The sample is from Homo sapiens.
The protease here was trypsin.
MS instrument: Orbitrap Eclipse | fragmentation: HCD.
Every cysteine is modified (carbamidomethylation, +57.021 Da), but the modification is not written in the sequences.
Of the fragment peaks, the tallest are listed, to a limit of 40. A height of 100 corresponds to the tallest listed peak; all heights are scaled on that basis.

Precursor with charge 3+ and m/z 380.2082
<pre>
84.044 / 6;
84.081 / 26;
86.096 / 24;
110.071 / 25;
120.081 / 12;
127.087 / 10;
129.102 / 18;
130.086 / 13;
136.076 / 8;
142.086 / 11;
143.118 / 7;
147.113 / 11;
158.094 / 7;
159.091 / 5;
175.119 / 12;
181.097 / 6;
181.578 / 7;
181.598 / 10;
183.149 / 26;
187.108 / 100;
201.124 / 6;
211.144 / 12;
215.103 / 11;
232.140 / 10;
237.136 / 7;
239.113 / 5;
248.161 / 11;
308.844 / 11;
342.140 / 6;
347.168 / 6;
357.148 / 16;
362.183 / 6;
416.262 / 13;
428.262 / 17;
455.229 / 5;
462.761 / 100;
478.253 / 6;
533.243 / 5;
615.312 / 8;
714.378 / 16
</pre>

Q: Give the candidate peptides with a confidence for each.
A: DVPIVHTETK
Confidence in the match: 99%
Alternative assignments: none found

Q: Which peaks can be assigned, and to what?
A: 84.044 E-H2O immonium, 84.081 K-NH3 immonium, 86.096 L/I immonium, 110.071 H immonium, 129.102 y1-H2O, 130.086 y1-NH3, 147.113 y1, 183.149 int(PI-CO), 187.108 a2, 211.144 int(PI), 215.103 b2, 237.136 int(VH), 239.113 int(HT), 248.161 y2, 308.844 y8+++, 462.761 y8++, 478.253 y4, 615.312 y5, 714.378 y6